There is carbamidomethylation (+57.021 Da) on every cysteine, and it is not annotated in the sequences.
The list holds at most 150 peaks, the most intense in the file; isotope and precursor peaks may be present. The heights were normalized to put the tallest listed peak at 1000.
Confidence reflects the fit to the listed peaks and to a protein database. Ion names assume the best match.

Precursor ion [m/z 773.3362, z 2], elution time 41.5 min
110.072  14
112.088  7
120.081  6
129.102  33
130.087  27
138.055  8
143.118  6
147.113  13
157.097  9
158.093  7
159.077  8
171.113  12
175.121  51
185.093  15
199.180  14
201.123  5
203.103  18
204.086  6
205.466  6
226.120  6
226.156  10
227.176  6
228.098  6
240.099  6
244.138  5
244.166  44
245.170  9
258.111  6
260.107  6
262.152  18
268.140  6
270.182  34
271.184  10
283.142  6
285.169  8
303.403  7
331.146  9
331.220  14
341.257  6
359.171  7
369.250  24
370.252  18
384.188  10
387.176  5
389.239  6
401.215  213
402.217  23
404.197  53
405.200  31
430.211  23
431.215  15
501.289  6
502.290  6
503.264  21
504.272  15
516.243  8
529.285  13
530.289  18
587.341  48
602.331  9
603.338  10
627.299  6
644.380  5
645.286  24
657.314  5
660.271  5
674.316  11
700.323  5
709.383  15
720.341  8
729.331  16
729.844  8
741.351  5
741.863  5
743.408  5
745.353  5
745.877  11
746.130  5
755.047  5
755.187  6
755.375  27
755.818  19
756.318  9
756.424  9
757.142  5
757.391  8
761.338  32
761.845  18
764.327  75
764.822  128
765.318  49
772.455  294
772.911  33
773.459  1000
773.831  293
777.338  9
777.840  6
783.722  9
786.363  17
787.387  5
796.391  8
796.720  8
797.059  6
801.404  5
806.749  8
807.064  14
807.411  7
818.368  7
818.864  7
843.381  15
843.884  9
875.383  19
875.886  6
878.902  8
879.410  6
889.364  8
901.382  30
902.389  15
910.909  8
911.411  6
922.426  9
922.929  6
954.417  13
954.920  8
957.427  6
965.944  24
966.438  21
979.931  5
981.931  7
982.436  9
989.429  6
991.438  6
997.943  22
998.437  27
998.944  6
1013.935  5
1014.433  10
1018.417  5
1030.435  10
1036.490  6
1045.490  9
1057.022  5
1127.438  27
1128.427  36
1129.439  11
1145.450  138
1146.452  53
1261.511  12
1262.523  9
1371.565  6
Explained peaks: y1 at 175.121; y3 at 401.215; y4 at 516.243; y5 at 645.286; y7 at 889.364; y8 at 1018.417; y10 at 1261.511; b2 at 285.169; b5 at 657.314; b6 at 786.363; b7 at 901.382; b8 at 1030.435; b9 at 1145.450; b11 at 1371.565; y1-NH3 at 158.093; y3-NH3 at 384.188; b2-NH3 at 268.140; b9-H2O at 1127.438; b9-NH3 at 1128.427; parent-H2O²⁺ at 764.327; parent-NH3²⁺ at 764.822; immonium R-NH3 at 112.088; y3+i at 402.217; parent-NH3²⁺+i at 765.318; b7+i at 902.389; b9-NH3+i at 1129.439; b9+i at 1146.452; y10+i at 1262.523
Putative peptide: QRGWEEDEDPER, 99%
PTMs: none | Bonds covered: 8 of 11 | Source protein: U4/U6.U5 tri-snRNP-associated protein 1 (SART1, O43290) | Protein's organism: Homo sapiens | Residues the ladder does not order: Q1-R2, G3-W4, P10-E11

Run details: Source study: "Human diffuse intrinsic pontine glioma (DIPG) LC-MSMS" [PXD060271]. In terms of species, the sample is from Homo sapiens. Experimental condition: material: cells; extract: anti-Flag immunoprecipitation. Cleavage enzyme: trypsin. Fragmentation by HCD; spectra measured on Q Exactive HF.